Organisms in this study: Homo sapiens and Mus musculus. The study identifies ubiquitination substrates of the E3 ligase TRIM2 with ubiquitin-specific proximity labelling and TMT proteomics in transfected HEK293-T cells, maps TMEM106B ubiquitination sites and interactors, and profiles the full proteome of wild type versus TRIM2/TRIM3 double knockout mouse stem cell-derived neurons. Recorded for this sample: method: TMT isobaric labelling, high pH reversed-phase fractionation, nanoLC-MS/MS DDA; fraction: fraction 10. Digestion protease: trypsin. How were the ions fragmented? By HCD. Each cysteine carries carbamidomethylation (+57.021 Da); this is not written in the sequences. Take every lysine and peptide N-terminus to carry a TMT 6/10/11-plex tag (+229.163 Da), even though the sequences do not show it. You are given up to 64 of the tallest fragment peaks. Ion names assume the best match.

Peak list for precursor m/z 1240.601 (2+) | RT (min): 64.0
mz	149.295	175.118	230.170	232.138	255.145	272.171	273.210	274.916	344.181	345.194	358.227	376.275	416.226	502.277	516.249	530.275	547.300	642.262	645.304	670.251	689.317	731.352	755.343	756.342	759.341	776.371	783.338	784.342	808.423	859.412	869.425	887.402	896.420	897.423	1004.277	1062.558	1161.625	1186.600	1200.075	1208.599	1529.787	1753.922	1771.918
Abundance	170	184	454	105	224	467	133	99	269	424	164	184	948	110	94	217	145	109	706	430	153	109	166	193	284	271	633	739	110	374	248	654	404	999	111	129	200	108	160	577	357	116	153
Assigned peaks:
175.118  y1
230.170  whole tag
255.145  y2-NH3
272.171  y2
345.194  b1
416.226  y4
502.277  a3
530.275  b3
645.304  b4
689.317  y7
731.352  a5
759.341  b5
859.412  a6
887.402  b6
1062.558  y10
1161.625  y11
1208.599  p-CH4SO(2+)
1529.787  y15-CH4SO
Top candidate: DANDNQPSM(ox)TVIFLSADGSPR
Assignment confidence: very strong, 99%
Alternatives: n/a
Modifications: oxidation on M9
Backbone bonds with an ion: 11 of 20
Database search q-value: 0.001
Protein match: Protocadherin-16 (Dchs1, E9PVD3)
Stretches of unproven order: A2-N3, P7-T10, I12-L14, S15-D17, G18-S19